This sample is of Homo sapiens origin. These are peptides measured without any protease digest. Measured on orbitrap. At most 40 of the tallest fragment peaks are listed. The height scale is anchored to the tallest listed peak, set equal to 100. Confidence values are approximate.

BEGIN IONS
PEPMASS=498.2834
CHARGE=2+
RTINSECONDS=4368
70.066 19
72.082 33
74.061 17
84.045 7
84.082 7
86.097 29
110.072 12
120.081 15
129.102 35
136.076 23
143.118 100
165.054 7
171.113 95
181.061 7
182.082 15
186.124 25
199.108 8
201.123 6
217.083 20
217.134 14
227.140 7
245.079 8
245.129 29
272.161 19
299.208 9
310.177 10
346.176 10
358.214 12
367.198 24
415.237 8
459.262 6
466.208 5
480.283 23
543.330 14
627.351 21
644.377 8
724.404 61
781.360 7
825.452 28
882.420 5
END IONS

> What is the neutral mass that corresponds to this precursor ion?
Neutral mass = 2 × (m/z − 1.00728) = 994.552 Da.

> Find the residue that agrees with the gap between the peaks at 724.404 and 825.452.
Measured gap 101.048 versus residue mass 101.048: a match to threonine (T).

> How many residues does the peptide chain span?
It has 9 residues.

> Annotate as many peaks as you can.
70.066 imm(P) | 72.082 imm(V) | 74.061 imm(T) | 84.082 imm(K-NH3) | 86.097 imm(L/I) | 120.081 imm(F) | 136.076 imm(Y) | 143.118 a2+ | 171.113 b2+ | 182.082 y1+ | 186.124 internal-GK | 199.108 internal-TP | 201.123 internal-VT | 217.134 internal-PF-CO | 245.129 internal-PF | 272.161 b3+ | 299.208 internal-LGK | 310.177 y2+ | 346.176 internal-TPF | 358.214 internal-PFL | 367.198 y3+ | 415.237 internal-PFLG | 459.262 internal-TPFL | 480.283 y4+ | 543.330 internal-PFLGK | 627.351 y5+ | 724.404 y6+ | 825.452 y7+

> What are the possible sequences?
AVTPFLGKY
ID confidence: 99%
Competing matches: none in contention

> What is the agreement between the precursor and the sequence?
The expected m/z is 498.2817, making the error +3.5 ppm.

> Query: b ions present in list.
b2 and b3.